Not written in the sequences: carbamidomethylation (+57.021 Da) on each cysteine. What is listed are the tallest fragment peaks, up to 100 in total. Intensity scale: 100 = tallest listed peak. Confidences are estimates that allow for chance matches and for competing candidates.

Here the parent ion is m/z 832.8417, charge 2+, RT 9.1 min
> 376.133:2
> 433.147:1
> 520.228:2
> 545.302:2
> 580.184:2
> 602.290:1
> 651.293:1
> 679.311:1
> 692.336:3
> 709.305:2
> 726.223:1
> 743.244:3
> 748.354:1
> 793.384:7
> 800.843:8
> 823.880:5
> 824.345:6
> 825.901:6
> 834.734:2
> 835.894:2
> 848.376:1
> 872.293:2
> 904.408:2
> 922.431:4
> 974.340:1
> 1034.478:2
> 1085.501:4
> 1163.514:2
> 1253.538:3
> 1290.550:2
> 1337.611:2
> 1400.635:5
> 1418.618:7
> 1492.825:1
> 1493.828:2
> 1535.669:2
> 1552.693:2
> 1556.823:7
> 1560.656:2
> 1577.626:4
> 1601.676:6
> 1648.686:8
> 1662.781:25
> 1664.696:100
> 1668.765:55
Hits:
#1 SCQGM[Oxidation]YETM[Oxidation]EQLR 90%
Modified residues: oxidation on M5 and oxidation on M9
Formula: C65H105N19O26S3
Monoisotopic mass: 1663.6640 Da
Bond coverage: 9 of 12
Source protein: TBC1 domain family member 10B (Tbc1d10b, Q8BHL3)
Protein positions: 558-570
Observed mass: 1663.669 Da
Interpreted peaks: 376.133 = b3, 433.147 = b4, 545.302 = y4, 580.184 = b5, 692.336 = y5, 709.305 = y11^2, 726.223 = b6-NH3, 743.244 = b6, 793.384 = y6, 872.293 = b7, 904.408 = y7-H2O, 922.431 = y7, 1085.501 = y8, 1577.626 = y12

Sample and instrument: Organism of origin: Mus musculus. Sample conditions: extract: BONCAT-labelled protein enrichment (DBCO beads). The proteins underwent trypsin digestion. Mass spectrometer used: timsTOF Pro.